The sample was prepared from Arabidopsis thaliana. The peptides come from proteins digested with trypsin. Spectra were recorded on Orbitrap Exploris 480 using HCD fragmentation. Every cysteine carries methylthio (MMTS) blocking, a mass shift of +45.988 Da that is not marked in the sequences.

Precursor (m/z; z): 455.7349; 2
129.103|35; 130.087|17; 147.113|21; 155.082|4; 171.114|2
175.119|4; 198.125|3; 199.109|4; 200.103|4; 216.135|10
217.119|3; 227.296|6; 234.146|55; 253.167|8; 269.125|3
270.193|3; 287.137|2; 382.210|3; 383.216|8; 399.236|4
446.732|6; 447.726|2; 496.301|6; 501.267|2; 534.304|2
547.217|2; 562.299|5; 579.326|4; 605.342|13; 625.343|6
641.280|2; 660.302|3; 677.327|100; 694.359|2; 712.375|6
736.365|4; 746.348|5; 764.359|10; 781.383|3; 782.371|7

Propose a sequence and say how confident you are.
IREYDSK
Conf.: near certain

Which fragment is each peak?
[(129.103, "y1-H2O"), (130.087, "y1-NH3"), (147.113, "y1"), (216.135, "y2-H2O"), (217.119, "y2-NH3"), (234.146, "y2"), (253.167, "b2-NH3"), (270.193, "b2"), (382.210, "b3-NH3"), (399.236, "b3"), (446.732, "prec-H2O 2+"), (534.304, "a4"), (562.299, "b4"), (641.280, "y5"), (660.302, "b5-NH3"), (677.327, "b5"), (736.365, "a6"), (746.348, "b6-H2O"), (764.359, "b6")]

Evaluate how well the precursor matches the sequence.
A theoretical m/z of 455.7351 puts the error at -0.4 ppm.

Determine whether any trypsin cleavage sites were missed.
Number missed: 1, directly after R2.

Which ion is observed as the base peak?
Ion b5 is the peak at m/z 677.327: the first 5 residues (IREYD), charge 1+.